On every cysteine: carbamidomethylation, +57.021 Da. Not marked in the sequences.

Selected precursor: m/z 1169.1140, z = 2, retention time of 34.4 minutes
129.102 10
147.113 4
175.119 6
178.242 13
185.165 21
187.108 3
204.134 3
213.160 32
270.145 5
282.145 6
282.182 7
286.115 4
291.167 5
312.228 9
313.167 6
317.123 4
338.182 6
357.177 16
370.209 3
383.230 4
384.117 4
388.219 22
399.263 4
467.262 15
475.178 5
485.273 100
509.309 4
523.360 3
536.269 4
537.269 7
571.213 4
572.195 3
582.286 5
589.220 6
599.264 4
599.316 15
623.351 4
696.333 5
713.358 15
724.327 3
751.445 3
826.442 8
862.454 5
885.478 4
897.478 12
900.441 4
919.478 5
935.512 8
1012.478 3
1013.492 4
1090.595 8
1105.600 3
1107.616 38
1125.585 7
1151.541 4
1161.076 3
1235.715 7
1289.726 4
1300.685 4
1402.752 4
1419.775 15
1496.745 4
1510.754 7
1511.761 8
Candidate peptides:
* VLVSTDGNNW(ox)KPLAINNPPSGK, probability 90%
Elemental formula: C103H165N29O33
Calculated mass: 2336.2125 Da
Intensity explained: 69%
Bonds covered: 15 of 21
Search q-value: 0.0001
Fragment matches:
129.102 10 y1-H2O
147.113 4 y1
175.119 6 ?
178.242 13 ?
185.165 21 a2
187.108 3 y2-NH3
204.134 3 y2
213.160 32 b2
270.145 5 ?
282.145 6 internal PPS
282.182 7 internal PLA
286.115 4 internal GNN
291.167 5 y3
312.228 9 b3
313.167 6 ?
317.123 4 internal NW(ox)
338.182 6 ?
357.177 16 ?
370.209 3 y4-H2O
383.230 4 ?
384.117 4 ?
388.219 22 y4
399.263 4 b4
467.262 15 y5-H2O
475.178 5 ?
485.273 100 y5
509.309 4 internal PLAIN
523.360 3 ?
536.269 4 ?
537.269 7 ?
571.213 4 ?
572.195 3 ?
582.286 5 y6-NH3
589.220 6 ?
599.264 4 ?
599.316 15 y6
623.351 4 internal PLAINN
696.333 5 y7-NH3
713.358 15 y7
724.327 3 ?
751.445 3 ?
826.442 8 y8
862.454 5 ?
885.478 4 ?
897.478 12 y9
900.441 4 b9
919.478 5 ?
935.512 8 ?
1012.478 3 ?
1013.492 4 ?
1090.595 8 y11-NH3
1105.600 3 ?
1107.616 38 y11
1125.585 7 ?
1151.541 4 ?
1161.076 3 ?
1235.715 7 y12
1289.726 4 ?
1300.685 4 ?
1402.752 4 ?
1419.775 15 y13-H2O
1496.745 4 ?
1510.754 7 ?
1511.761 8 ?

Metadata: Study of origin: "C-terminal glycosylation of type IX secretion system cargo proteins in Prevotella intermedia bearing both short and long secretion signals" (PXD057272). organism=Prevotella intermedia ATCC 25611 = DSM 20706. Recorded for this sample: strain: ATCC 25611; medium: brain-heart infusion and tryptic soy broth with hemin, vitamin K and cysteine; time: 24 h growth. The digesting enzyme was trypsin. Measurements were performed with Orbitrap Fusion Lumos as the instrument.